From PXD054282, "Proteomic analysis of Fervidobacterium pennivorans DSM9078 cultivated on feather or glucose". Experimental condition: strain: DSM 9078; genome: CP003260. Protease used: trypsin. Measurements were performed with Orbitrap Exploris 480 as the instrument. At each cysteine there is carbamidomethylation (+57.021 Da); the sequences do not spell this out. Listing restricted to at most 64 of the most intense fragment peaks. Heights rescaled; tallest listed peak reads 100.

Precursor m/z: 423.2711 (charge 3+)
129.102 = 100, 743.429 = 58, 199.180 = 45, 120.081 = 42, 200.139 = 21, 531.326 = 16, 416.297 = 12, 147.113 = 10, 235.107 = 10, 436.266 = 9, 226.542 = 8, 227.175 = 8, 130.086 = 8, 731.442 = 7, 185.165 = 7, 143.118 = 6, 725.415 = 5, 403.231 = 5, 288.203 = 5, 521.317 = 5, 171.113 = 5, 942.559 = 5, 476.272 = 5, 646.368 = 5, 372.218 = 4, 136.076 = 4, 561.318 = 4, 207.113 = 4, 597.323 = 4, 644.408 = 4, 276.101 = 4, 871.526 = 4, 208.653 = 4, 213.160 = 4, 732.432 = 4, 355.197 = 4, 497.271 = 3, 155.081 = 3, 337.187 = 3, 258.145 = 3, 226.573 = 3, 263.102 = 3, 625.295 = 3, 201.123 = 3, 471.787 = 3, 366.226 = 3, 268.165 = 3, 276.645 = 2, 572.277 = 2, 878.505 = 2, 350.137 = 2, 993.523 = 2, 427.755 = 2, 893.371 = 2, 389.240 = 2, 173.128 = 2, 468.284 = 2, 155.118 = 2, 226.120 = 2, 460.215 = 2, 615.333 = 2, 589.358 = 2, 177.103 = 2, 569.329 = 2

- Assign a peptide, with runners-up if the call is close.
  LIVAKPGISLEK [99%]

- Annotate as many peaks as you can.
  - y_1-H2O, 129.102
- y_7, 743.429
- a_2, 199.180
- y_1, 147.113
- y_8 2+, 436.266
- b_2, 227.175
- y_1-NH3, 130.086
- y_7-H2O, 725.415
- y_10 2+, 521.317
- y_9, 942.559
- y_4, 476.272
- y_6, 646.368
- y_7 2+, 372.218
- PGISLE internal, 597.323
- y_8, 871.526
- PGIS internal, 355.197
- y_2-H2O, 258.145
- y_9 2+, 471.787
- PGI internal, 268.165
- y_8-NH3 2+, 427.755
- y_3, 389.240
- PGISL internal, 468.284
- y_5, 589.358

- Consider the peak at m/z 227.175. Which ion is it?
  m/z 227.175 represents b_2, namely the first 2 residues (LI), charge 1+.

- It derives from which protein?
  Inosine-5'-monophosphate dehydrogenase (guaB, H9UAF1), residues 177 to 188.